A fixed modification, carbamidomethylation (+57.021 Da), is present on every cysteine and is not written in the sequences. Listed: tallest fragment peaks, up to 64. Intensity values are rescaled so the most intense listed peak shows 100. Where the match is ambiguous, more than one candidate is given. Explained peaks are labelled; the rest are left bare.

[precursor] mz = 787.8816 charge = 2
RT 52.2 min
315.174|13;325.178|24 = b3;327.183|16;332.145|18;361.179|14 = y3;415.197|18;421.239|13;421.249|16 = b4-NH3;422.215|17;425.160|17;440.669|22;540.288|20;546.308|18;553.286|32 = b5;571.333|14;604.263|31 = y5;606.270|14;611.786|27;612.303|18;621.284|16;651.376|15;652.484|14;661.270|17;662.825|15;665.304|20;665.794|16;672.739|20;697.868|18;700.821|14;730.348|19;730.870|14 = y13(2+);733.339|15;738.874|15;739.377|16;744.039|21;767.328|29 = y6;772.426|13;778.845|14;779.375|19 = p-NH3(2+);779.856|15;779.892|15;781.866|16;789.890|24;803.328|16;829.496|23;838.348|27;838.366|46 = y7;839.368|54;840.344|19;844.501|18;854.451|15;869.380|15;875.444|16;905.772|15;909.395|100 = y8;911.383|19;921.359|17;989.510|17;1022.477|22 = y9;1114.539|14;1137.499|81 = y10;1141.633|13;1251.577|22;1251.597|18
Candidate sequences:
- NPLLDLAAYDQEGR, 99%
Modified residues: none | Intensity explained: 31% | Bonds covered: 9 of 13 | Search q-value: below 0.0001 | Measured neutral mass: 1573.749 Da | Stretches of unproven order: P2-L3, D10-Q11, E12-R14

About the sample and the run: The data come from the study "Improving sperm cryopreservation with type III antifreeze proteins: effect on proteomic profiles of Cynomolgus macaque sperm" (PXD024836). Sample details: organism: Macaca fascicularis; material: sperm. The sample was digested using trypsin. Instrument | timsTOF Pro.